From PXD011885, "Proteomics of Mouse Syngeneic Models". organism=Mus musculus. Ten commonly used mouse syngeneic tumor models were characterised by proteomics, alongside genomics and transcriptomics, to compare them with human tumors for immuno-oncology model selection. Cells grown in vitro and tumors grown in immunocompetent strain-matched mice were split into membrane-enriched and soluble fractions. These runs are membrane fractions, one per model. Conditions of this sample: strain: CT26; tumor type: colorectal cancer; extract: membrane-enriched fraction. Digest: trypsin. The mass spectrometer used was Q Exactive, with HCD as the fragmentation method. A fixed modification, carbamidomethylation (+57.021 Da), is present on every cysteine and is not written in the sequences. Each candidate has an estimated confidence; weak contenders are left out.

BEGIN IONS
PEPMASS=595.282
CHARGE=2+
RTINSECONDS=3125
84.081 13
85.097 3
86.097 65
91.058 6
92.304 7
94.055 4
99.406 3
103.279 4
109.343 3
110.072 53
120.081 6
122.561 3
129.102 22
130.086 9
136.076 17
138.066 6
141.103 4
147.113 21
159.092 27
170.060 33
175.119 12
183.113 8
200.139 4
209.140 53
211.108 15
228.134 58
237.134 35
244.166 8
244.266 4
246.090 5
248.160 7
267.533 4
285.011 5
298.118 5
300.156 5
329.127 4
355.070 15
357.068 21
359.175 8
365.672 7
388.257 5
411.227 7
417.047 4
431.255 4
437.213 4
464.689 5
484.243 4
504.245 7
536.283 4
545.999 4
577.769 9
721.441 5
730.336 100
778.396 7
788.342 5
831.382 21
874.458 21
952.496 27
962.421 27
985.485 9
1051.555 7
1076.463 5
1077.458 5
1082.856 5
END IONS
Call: LNMTPEEAER (high)
Chemical formula: C48H80N14O19S; Calculated monoisotopic mass: 1188.5445 Da; Explained intensity: 38%; Cleavages seen: 6 of 9; Taxon: Mus musculus
Fragment ions:
730.336: y6
86.097: Imm-L/I
228.134: b2
962.421: y8
831.382: y7
211.108: b2-NH3
175.119: y1
359.175: b3
365.672: y6²⁺
504.245: y4
1077.458: y9 isotope
1076.463: y9
200.139: a2
Probable second peptide in the scan: HVAEVLEYTK (2+), giving y1 147.113, b2 237.134, y2 248.160, y3 411.227, b4 437.213, b5 536.283, y8 952.496